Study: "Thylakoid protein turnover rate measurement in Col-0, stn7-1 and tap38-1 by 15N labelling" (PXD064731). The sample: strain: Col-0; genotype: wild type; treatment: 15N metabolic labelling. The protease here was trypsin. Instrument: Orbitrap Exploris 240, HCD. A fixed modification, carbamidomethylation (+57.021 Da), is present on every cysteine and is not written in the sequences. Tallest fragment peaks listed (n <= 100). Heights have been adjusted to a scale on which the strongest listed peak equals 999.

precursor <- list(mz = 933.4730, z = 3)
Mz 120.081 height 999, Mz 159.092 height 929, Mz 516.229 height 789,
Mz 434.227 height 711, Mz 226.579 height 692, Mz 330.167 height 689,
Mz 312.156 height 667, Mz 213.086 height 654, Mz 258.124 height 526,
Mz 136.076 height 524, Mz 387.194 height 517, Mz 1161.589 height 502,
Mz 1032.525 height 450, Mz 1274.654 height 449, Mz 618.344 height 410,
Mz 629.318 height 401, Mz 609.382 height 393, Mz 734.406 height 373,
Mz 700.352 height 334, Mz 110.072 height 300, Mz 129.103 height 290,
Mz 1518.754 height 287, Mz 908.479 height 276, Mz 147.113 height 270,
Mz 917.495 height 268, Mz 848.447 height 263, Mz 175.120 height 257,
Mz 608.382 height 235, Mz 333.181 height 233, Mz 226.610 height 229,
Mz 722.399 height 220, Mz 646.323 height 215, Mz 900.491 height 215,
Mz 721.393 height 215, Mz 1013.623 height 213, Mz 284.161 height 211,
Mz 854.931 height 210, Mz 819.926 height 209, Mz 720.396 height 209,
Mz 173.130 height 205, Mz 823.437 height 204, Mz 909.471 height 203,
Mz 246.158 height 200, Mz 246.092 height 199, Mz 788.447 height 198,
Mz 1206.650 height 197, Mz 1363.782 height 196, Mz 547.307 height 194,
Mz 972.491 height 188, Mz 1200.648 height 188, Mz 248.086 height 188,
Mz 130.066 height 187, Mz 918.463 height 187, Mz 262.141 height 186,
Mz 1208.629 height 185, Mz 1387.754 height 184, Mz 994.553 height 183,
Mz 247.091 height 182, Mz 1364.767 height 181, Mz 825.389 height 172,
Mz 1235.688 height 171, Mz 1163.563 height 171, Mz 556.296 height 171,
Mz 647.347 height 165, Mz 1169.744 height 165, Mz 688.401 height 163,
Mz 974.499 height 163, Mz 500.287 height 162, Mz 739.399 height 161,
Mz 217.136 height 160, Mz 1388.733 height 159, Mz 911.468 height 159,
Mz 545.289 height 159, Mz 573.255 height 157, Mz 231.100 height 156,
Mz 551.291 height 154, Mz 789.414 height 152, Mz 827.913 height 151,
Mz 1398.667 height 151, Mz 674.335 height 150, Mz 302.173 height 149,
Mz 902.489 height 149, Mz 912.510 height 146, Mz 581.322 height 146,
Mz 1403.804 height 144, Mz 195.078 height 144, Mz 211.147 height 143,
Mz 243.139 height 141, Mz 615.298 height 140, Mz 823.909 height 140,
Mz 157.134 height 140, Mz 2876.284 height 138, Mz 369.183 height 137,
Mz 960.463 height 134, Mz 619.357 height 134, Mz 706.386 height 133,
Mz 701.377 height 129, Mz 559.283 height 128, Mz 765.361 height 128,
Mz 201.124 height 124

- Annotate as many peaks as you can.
  129.10 = y1-18 | 136.08 = imm Y | 147.11 = y1 | 213.09 = b2-18 | 231.10 = b2 | 262.14 = y2 | 302.17 = a3 | 312.16 = b3-18 | 330.17 = b3 | 333.18 = y3 | 369.18 = b4-18 | 387.19 = b4 | 434.23 = y4 | 516.23 = b5 | 547.31 = y5 | 618.34 = y6 | 629.32 = b6 | 700.35 = b7 | 788.45 = y8 | 917.50 = y9 | 1032.53 = y10 | 1274.65 = y12 | 1387.75 = y13 | 1518.75 = y14

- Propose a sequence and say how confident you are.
  - (ac)-STVGELACSYAVMILEDEGIAITADK [0.90]

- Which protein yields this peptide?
  Large ribosomal subunit protein P1w (RPP1A, Q8LCW9), residues 2 to 27 (other genes whose proteins hold it: 4).

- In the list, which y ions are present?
  y1, y2, y3, y4, y5, y6, y8, y9, y10, y12, y13 and y14.